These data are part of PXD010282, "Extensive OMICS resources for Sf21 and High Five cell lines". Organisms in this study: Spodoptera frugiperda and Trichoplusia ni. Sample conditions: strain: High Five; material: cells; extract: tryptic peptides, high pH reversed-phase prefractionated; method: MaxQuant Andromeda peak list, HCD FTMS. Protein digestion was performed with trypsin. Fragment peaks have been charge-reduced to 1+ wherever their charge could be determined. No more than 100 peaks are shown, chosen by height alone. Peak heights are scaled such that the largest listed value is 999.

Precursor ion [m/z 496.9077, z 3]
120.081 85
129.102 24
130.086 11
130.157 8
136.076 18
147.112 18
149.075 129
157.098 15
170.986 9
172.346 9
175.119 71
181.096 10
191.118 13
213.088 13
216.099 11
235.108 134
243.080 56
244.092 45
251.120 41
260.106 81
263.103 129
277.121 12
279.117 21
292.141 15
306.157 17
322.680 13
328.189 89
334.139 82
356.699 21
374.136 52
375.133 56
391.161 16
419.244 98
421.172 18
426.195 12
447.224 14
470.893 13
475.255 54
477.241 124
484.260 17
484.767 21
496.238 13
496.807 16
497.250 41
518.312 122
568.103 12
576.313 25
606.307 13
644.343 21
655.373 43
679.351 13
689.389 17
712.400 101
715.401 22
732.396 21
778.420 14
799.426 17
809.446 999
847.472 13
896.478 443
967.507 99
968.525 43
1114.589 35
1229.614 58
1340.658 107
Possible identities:
#1 MQDFASPGHVIMR (confidence 99%)
Calculated monoisotopic mass: 1487.7013 Da
Mass error: -0.0 ppm
Bonds covered: 11 of 12
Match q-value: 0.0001
Source protein: Uncharacterized protein LOC113501776 isoform X1 (LOC113501776, A0A7E5WDP6)
Residues the ladder does not order: M1-Q2
Annotated peaks:
- y7+, 809.446
- y8+, 896.478
- internal-DF-CO, 235.108
- internal-DF, 263.103
- y4+, 518.312
- y12-NH3+, 1340.658
- y6+, 712.400
- y9+, 967.507
- y3+, 419.244
- y5++, 328.189
- Imm-F, 120.081
- internal-DFA, 334.139
- b2+, 260.106
- y1+, 175.119
- y11+, 1229.614
- b3+, 375.133
- b2-NH3+, 243.080
- y9-H2O++, 475.255
- internal-QD, 244.092
- y5+, 655.373
- y10+, 1114.589
- y6++, 356.699
- internal-DFAS, 421.172
- y9++, 484.260
- y2+, 306.157
- internal-QDF, 391.161
- internal-PGH, 292.141
- y11-H2O++, 606.307
- internal-QD-CO, 216.099